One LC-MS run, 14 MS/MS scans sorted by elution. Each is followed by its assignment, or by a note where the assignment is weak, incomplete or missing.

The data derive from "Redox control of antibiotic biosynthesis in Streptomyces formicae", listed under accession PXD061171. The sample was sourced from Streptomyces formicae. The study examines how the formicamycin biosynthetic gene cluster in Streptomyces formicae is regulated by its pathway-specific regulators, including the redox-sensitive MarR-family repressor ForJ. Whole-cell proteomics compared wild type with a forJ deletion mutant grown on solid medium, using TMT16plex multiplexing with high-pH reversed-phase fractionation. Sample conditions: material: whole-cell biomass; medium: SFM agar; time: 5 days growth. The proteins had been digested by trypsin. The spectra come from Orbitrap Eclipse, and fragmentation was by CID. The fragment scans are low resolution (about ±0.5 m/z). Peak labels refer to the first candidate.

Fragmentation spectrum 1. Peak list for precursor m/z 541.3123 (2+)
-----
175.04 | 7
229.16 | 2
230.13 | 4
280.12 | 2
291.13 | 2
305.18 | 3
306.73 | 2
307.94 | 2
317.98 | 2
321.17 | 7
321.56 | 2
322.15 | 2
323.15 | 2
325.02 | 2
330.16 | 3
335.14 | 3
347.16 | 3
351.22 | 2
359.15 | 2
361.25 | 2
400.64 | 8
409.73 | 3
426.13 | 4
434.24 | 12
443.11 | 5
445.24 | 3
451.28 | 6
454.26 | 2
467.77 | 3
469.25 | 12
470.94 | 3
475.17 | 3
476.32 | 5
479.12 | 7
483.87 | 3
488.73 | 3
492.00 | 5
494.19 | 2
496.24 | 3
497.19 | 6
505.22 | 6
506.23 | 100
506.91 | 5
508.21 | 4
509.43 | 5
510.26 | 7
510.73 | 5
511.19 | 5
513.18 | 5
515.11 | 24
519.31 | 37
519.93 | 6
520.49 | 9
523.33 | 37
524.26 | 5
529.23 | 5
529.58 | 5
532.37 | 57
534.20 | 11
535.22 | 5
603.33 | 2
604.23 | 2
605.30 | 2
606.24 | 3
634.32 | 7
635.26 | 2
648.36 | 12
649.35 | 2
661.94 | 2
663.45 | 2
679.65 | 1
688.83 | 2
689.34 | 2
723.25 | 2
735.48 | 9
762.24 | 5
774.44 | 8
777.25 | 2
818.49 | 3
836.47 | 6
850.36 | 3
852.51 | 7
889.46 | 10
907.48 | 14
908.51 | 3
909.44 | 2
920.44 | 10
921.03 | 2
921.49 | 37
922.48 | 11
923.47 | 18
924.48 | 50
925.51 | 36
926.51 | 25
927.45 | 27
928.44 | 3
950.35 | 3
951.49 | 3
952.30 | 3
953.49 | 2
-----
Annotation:
- y1 +R, 175.04
- y3 +TA, 347.16
- y6 +TVT, 648.36
- b1 +[TMTpro]-E, 434.24
- b3 +TV, 634.32
- b4 +T, 735.48
- b5 +T, 836.47
- b6 +A, 907.48
- y2-17, 229.16
- y3-17, 330.16
- y5-18, 529.23
- b5-18, 818.49
- b6-18, 889.46
- precursor-18^2, 532.37
- b3+i, 635.26
- y6+i, 649.35
- b6+i, 908.51
Proposed peptide: [TMTpro]-ETVTTAR
Certainty: unlikely, 35%
Close rivals: none

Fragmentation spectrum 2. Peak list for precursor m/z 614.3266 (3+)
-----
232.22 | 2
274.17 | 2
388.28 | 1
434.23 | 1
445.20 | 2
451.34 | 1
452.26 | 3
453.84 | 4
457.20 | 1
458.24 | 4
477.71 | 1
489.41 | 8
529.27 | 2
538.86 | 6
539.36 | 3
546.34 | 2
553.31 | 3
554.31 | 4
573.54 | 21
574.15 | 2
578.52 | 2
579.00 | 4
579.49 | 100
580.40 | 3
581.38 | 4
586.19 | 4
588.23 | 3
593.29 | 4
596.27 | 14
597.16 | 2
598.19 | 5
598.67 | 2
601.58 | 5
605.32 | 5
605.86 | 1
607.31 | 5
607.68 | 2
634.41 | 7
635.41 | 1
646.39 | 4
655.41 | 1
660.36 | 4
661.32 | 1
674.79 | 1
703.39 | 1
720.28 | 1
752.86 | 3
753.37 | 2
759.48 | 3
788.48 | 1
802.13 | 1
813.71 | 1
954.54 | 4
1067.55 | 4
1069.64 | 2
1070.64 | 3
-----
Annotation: no assignments
Proposed peptide: no peptide assigned

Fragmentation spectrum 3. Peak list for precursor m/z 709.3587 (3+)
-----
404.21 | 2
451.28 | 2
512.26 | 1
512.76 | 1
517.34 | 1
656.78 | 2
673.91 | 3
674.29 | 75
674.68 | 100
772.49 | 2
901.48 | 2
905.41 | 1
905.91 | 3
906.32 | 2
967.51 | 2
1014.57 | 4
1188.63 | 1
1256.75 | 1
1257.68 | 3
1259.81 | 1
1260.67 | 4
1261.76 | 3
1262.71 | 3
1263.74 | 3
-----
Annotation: no assignments
Proposed peptide: no peptide assigned

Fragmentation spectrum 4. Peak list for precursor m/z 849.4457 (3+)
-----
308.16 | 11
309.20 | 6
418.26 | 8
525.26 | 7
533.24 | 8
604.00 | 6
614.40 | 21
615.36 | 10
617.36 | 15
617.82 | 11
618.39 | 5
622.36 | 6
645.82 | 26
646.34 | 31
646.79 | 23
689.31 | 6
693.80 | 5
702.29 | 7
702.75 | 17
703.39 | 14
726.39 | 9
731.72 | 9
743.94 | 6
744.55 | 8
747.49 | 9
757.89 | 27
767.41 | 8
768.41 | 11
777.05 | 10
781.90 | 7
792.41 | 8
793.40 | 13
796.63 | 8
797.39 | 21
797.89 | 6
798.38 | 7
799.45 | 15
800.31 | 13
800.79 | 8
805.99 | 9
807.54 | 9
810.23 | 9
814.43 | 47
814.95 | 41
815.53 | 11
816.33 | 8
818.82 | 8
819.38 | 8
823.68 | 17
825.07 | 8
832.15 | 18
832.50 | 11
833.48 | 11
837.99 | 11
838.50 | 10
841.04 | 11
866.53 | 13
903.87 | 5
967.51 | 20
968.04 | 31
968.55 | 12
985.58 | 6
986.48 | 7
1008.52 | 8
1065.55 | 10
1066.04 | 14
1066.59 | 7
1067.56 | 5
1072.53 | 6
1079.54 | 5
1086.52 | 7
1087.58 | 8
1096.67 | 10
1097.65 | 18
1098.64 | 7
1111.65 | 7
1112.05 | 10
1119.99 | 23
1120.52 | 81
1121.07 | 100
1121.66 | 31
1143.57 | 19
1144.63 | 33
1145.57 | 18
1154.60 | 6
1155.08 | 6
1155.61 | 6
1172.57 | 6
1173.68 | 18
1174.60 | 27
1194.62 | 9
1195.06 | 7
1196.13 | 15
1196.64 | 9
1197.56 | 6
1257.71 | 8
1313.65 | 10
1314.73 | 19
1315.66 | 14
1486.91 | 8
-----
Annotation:
- y6, 614.40
- y8 +GQ, 799.45
- y10 +SV, 985.58
- y11 +T, 1086.52
- y12 +G, 1143.57
- y14 +GI, 1313.65
- y17^2 +TEH, 841.04
- b2 +[TMTpro]-ID, 533.24
- b4 +AY, 767.41
- b5 +V, 866.53
- b7 +TE, 1096.67
- b8^2 +H, 617.36
- b9^2 +G, 645.82
- b10^2 +I, 702.29
- b13^2 +GTS, 825.07
- a5, 838.50
- b6 or y10-18, 967.51
- y6+i, 615.36
Proposed peptide: [TMTpro]-IDAYVTEHGIGTSVGQPVGERG
Certainty: confident, 98%
Close rivals: none

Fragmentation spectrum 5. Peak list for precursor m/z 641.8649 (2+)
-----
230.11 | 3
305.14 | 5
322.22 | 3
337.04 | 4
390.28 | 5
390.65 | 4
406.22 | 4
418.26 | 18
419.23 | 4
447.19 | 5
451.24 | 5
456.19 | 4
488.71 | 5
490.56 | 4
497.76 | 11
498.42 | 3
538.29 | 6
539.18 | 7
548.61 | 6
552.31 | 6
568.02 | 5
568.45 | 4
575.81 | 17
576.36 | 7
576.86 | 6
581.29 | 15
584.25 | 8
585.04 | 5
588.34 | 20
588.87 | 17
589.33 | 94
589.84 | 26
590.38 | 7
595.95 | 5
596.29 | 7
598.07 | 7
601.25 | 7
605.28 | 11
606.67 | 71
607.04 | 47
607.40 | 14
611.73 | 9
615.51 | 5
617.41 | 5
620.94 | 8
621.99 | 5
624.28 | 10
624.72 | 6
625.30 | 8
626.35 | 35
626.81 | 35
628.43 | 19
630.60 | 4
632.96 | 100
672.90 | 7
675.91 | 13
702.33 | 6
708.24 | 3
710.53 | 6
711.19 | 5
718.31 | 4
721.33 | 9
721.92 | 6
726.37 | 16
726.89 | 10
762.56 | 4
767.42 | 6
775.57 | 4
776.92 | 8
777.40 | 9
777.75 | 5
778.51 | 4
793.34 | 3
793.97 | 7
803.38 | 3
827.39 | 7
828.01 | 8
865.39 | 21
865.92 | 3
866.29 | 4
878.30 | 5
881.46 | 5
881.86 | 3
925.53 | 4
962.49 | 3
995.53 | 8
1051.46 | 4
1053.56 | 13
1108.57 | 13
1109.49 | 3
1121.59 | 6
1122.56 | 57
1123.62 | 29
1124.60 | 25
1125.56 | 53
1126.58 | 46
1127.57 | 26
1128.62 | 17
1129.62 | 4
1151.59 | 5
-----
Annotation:
- y6, 702.33
- y7 +Y, 865.39
- b1 +[TMTpro]-L, 418.26
- b2 +Y, 581.29
- b3 +W, 767.42
- b5 +GG, 881.46
- b6 +N, 995.53
- b7 +L, 1108.57
- a1, 390.28
- precursor-18^2, 632.96
- b1+i, 419.23
- b7+i, 1109.49
Proposed peptide: [TMTpro]-LYWGGNLR
Certainty: probable, 85%
Close rivals: none

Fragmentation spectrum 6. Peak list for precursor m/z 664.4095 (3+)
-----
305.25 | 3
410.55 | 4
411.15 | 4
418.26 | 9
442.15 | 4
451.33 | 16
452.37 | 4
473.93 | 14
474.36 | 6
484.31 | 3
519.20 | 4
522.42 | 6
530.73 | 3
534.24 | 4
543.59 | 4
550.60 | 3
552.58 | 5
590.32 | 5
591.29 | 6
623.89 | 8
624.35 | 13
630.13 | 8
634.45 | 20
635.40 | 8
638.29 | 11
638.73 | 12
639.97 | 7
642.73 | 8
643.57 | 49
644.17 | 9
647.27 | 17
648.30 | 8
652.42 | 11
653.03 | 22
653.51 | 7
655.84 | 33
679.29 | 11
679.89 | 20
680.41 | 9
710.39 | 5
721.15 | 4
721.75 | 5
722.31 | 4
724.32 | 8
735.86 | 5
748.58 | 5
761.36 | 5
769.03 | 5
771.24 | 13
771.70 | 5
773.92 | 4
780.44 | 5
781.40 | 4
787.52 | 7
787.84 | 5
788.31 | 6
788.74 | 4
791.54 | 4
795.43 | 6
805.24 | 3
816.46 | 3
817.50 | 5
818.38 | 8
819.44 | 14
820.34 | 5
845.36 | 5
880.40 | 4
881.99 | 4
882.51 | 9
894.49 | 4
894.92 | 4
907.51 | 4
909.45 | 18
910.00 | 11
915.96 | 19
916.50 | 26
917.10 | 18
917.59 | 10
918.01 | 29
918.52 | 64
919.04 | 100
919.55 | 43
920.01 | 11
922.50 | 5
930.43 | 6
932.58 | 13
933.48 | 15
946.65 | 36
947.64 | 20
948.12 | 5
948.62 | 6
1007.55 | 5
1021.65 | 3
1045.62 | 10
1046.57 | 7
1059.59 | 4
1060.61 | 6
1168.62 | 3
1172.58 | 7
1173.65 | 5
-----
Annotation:
- y5, 946.65
- y5^2, 473.93
- y6 +I, 1059.59
- y9^2 +NAL, 679.89
- y11^2 +TD, 787.52
- b1 +[TMTpro]-I, 418.26
- b3 +TD, 634.45
- b4 +N, 748.58
- b5 +A, 819.44
- b6 +L, 932.58
- b7 +I, 1045.62
- b11^2, 909.45
- b3+i, 635.40
- b5+i, 820.34
- y5+i, 947.64
- b7+i, 1046.57
Proposed peptide: [TMTpro]-ITDNALIPLK[TMTpro]ER
Certainty: probable, 85%
Close rivals: none

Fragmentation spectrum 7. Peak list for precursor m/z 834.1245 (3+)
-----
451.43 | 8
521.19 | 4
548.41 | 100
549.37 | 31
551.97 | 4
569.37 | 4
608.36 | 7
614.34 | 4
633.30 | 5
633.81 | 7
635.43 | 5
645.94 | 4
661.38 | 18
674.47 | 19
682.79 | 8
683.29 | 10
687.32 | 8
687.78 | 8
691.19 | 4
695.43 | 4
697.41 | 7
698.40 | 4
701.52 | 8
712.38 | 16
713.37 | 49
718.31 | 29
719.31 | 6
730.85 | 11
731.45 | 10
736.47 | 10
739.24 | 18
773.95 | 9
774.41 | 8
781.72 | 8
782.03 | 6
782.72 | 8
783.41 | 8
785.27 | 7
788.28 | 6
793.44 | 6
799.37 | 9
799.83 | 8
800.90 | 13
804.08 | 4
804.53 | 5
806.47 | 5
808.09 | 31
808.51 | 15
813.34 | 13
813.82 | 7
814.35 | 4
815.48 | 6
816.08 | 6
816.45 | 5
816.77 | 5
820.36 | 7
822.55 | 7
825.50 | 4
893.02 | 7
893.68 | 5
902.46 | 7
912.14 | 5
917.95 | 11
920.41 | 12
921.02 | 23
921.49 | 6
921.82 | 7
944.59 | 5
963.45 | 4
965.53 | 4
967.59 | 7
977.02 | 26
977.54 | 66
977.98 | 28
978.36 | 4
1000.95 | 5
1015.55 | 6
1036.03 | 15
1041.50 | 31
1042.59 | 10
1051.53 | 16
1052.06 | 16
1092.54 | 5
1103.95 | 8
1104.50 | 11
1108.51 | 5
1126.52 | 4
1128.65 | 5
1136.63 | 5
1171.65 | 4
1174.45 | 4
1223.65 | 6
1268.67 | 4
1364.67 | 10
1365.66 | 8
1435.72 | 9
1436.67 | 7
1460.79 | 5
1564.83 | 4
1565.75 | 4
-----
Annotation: no assignments
Proposed peptide: no reliable match

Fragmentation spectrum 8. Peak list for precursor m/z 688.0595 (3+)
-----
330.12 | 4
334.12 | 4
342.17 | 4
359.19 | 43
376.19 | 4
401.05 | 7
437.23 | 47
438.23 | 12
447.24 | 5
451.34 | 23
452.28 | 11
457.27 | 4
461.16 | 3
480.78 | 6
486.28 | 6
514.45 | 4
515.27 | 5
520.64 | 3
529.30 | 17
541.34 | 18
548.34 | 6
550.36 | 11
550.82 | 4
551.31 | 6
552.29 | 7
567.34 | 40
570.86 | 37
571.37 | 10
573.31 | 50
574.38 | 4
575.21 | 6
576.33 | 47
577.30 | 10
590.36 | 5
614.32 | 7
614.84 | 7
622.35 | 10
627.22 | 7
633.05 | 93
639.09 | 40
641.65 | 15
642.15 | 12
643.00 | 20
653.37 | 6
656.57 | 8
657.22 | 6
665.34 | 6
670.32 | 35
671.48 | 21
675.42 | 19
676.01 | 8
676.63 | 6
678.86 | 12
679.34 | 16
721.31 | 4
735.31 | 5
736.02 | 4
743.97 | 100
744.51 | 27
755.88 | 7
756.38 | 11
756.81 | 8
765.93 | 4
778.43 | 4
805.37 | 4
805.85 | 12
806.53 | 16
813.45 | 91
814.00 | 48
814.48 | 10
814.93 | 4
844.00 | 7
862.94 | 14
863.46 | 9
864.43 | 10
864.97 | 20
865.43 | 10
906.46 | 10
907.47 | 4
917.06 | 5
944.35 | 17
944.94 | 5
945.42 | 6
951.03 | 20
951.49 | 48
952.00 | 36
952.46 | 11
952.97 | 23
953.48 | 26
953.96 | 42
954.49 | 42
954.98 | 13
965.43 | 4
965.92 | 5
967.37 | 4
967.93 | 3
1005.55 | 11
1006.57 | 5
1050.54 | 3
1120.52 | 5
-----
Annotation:
- y3 +VYR, 437.23
- y4 +D, 552.29
- y5 +L, 665.34
- y6 +L, 778.43
- y8 +GA, 906.46
- y9 +V, 1005.55
- y10 +D, 1120.52
- y11^2 +R, 639.09
- y13^2 +PL, 743.97
- y15^2 +AE, 844.00
- b1 +[TMTpro]-A, 376.19
- b2 +A, 447.24
- b3 +E, 576.33
- b7^2, 529.30
- b10^2 +VGA, 643.00
- b12^2 +LL, 756.38
- b13^2 +D, 813.45
- b14^2 +V, 862.94
- a3, 548.34
- y3+i, 438.23
- b3+i, 577.30
- y8+i, 907.47
- y9+i, 1006.57
Proposed peptide: [TMTpro]-AAEPLRDVGALLDVYR
Certainty: confident, 98%
Close rivals: none

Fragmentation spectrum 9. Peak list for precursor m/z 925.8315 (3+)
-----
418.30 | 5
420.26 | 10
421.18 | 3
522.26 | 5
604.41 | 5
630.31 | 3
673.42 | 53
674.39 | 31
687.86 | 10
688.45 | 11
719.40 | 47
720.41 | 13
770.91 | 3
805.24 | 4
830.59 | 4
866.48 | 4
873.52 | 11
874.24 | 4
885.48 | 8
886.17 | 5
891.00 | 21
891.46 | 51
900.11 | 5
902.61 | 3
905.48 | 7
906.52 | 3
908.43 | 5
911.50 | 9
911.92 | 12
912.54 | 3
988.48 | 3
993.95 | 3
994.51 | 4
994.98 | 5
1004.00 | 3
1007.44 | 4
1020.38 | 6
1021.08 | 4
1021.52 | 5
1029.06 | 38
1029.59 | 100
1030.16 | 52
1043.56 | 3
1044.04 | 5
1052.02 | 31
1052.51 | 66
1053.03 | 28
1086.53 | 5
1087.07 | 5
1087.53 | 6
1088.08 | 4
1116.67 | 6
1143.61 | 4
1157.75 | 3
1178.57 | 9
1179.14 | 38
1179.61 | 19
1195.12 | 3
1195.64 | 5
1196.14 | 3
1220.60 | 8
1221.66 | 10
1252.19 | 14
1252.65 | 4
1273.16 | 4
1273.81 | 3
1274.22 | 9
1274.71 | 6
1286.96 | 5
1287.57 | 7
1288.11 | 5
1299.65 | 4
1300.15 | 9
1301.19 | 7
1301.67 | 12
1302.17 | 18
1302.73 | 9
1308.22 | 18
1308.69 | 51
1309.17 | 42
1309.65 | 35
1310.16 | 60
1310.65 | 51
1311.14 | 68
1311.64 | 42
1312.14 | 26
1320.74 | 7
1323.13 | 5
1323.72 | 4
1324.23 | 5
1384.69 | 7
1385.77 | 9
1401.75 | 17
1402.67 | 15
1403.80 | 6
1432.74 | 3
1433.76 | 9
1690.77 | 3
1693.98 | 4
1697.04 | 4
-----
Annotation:
- y7, 673.42
- y9 +ND, 902.61
- y11 +LT, 1116.67
- y14 +PGM, 1401.75
- y19^2, 1029.06
- y20^2 +D, 1086.53
- y22^2 +AL, 1178.57
- b1 +[TMTpro]-D, 420.26
- b3 +AL, 604.41
- b4 +D, 719.40
- b5 +W, 905.48
- b9^2, 687.86
- b12^2 +PGM, 830.59
- b15^2 +LTN, 994.51
- b16^2 +D, 1052.51
- b20^2, 1195.12
- b22^2 +LV, 1301.67
- b6-18, 988.48
- b1+i, 421.18
- b4+i, 720.41
- b5+i, 906.52
- y14+i, 1402.67
Proposed peptide: [TMTpro]-DALDWTVLRPGMLTNDAGTGLVR
Certainty: confident, 98%
Close rivals: none

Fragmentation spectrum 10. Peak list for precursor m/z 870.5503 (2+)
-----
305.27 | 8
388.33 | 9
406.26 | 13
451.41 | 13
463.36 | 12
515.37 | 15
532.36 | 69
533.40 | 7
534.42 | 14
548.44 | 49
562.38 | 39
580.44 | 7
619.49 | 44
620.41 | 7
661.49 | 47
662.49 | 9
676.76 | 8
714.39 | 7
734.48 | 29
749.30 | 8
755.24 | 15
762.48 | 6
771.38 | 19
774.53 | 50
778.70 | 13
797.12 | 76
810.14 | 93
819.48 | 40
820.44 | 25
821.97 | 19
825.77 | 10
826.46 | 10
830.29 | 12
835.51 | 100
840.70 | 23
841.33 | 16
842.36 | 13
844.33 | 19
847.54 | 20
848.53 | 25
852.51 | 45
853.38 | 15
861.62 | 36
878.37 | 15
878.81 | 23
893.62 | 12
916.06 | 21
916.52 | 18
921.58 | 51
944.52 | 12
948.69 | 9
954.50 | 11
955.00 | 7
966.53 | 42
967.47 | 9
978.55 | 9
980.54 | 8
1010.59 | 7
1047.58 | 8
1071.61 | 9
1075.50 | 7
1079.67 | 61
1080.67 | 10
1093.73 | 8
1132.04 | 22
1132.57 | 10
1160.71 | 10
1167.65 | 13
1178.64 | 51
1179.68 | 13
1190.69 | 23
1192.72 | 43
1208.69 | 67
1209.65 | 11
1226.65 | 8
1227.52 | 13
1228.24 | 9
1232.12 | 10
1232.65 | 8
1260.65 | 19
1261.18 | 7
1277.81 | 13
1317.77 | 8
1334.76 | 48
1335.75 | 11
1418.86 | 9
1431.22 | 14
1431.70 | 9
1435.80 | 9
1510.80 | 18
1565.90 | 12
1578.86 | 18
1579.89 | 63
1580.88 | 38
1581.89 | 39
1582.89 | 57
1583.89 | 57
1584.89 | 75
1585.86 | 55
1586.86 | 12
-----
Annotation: no assignments
Proposed peptide: unassigned

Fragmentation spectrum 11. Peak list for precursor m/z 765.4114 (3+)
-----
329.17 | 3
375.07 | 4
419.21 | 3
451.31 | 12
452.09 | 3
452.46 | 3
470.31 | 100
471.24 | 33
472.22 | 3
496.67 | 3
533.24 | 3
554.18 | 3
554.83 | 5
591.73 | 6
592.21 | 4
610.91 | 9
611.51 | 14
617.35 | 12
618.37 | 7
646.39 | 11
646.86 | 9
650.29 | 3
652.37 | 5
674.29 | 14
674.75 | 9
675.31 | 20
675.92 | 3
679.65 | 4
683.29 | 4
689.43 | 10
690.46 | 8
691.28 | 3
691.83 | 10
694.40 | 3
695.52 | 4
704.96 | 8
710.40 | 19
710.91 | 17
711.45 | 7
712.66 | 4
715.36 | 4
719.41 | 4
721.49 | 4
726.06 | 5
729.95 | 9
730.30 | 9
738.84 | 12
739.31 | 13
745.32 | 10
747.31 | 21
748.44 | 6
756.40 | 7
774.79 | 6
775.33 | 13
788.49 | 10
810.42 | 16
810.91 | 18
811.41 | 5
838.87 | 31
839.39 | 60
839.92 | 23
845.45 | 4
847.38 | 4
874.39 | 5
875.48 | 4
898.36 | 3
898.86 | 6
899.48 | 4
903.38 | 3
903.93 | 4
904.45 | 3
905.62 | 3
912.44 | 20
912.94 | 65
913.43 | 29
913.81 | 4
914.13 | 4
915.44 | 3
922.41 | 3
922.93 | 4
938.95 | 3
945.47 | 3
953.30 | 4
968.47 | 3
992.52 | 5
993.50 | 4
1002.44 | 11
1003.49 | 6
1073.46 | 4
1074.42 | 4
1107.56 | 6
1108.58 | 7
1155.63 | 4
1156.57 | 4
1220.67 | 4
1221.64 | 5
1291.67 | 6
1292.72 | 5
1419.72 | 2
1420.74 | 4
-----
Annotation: no assignments
Proposed peptide: none found

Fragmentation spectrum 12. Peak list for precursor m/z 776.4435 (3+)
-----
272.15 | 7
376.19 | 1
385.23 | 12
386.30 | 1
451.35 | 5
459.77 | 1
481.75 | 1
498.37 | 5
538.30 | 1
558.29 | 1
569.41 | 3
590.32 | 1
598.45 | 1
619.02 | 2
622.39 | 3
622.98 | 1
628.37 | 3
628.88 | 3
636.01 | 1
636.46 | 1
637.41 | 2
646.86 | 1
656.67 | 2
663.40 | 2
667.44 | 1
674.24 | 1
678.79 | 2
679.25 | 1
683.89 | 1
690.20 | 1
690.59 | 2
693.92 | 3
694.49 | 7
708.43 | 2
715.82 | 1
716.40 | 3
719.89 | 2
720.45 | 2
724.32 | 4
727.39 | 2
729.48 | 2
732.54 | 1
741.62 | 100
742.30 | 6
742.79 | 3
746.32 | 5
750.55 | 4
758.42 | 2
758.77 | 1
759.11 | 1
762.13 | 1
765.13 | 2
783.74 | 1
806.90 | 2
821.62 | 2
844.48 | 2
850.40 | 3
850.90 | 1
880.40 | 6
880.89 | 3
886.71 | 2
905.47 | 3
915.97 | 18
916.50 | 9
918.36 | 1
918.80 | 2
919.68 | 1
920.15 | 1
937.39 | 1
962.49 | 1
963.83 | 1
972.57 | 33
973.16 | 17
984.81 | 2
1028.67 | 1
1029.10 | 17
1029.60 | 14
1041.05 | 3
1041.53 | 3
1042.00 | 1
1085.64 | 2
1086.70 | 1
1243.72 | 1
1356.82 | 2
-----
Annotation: no assignments
Proposed peptide: no confident match

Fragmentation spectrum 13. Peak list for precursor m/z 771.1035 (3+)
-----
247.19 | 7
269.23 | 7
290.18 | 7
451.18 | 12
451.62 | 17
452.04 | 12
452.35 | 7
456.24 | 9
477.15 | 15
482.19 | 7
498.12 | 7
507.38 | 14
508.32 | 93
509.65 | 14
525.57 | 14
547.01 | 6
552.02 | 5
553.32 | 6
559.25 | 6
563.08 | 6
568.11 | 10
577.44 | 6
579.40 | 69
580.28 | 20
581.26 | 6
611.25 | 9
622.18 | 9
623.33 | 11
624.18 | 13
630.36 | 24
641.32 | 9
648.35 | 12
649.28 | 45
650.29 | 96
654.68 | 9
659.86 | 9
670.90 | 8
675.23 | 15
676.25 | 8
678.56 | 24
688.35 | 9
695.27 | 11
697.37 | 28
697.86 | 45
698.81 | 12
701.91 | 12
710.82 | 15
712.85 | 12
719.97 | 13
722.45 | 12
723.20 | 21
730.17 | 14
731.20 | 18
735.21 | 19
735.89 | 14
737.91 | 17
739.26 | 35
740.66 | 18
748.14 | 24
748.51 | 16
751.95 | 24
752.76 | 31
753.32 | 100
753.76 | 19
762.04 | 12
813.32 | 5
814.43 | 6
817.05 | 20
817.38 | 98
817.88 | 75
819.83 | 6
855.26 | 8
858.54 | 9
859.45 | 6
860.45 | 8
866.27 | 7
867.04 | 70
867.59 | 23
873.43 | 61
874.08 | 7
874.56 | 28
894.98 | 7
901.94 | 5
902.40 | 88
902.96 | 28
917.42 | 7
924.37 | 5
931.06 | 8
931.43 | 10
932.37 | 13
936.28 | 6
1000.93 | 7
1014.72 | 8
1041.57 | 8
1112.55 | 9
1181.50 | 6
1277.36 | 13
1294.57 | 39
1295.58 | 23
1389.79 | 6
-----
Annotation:
- y1 +K[TMTpro], 451.18
- y2 +G, 508.32
- y3 +A, 579.40
- y3^2, 290.18
- y4 +V, 678.56
- y11^2, 719.97
- b6, 873.43
- b8 +PA, 1041.57
- b9 +A, 1112.55
- b10^2 +F, 630.36
- b11^2 +E, 695.27
- b12^2 +N, 751.95
- b13^2 +M, 817.38
- b14^2 +V, 867.04
- b15^2 +A, 902.40
- b16^2 +G, 931.43
- y3+i, 580.28
Proposed peptide: [TMTpro]-IGLDGIPAAFENMVAGK[TMTpro]
Certainty: probable, 90%
Close rivals: none

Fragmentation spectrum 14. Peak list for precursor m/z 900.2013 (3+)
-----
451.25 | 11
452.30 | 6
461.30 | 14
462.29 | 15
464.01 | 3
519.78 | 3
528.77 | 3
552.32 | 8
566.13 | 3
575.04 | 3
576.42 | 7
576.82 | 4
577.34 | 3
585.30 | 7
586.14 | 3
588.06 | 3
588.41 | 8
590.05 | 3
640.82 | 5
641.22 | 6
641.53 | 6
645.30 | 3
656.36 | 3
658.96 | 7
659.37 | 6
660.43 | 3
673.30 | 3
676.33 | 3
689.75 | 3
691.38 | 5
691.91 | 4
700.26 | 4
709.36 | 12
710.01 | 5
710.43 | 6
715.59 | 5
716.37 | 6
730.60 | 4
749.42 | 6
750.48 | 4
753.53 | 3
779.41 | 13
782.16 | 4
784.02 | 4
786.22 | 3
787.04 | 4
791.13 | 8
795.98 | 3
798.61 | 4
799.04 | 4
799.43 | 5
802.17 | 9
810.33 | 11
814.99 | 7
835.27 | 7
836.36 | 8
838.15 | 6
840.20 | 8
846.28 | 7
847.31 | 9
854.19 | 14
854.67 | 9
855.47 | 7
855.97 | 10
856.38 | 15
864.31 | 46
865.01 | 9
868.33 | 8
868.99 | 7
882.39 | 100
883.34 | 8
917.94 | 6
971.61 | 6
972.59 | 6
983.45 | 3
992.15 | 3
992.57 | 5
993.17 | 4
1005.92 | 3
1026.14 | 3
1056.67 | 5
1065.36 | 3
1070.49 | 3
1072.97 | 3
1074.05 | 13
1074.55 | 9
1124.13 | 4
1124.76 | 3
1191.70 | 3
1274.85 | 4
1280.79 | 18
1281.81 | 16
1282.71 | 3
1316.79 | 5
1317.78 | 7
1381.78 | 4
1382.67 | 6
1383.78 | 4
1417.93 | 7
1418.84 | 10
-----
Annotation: no assignments
Proposed peptide: unassigned